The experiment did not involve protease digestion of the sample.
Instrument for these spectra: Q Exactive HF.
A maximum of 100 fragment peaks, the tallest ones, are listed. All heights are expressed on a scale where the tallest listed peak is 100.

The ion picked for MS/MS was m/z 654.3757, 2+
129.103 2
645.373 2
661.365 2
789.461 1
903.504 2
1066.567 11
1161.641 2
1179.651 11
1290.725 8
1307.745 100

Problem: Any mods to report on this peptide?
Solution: No modification to report.

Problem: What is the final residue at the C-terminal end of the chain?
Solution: Lysine [K].

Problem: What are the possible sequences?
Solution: KIYNKTQREK
Estimated probability: 0.99

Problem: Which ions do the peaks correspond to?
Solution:
129.103,y1-H2O
645.373,parent-H2O^2
661.365,y5
789.461,y6
903.504,y7
1066.567,y8
1161.641,b9
1179.651,y9
1307.745,parent

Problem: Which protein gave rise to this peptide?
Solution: DNA topoisomerase 1 (TOP1, P11387), residues 742 to 751.

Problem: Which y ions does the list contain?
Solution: y5, y6, y7, y8 and y9.

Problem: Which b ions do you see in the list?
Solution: b9.

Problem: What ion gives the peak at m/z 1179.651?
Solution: The peak at m/z 1179.651 is the ion y9, which here means the last 9 residues (IYNKTQREK), charge 1+.